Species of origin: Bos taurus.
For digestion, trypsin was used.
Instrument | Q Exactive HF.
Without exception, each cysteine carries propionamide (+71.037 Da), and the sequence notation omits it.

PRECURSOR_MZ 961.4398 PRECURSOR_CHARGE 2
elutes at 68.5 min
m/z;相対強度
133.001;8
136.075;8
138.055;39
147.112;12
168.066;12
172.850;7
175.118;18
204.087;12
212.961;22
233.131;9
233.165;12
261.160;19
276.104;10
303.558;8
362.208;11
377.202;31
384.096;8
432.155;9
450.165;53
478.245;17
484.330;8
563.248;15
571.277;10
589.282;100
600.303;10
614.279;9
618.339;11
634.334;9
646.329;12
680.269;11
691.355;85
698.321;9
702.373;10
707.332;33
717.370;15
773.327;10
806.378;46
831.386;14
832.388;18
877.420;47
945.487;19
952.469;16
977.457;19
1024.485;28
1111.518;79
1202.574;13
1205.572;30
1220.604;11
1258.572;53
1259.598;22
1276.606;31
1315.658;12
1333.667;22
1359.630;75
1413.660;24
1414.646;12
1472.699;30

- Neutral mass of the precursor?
  (m/z − 1.00728) × 2 = 1920.865 Da.

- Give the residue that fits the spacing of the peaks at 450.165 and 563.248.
  Gap of 113.083 observed, consistent with residue mass 113.084 for leucine or isoleucine (L/I).

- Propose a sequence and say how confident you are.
  SSQM(ox)ITFSFAN(deam)GGVATMR
Match confidence: 0.99

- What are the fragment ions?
  175.12 (y1) | 478.25 (y4) | 634.33 (y6) | 691.36 (y7) | 806.38 (y8) | 877.42 (y9) | 1024.49 (y10) | 1111.52 (y11) | 1258.57 (y12) | 1359.63 (y13) | 1472.70 (y14) | 450.17 (b4) | 563.25 (b5) | 432.16 (b4-H2O) | 362.21 (int ITF)

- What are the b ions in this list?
  b4 and b5.

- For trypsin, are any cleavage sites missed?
  The peptide contains none.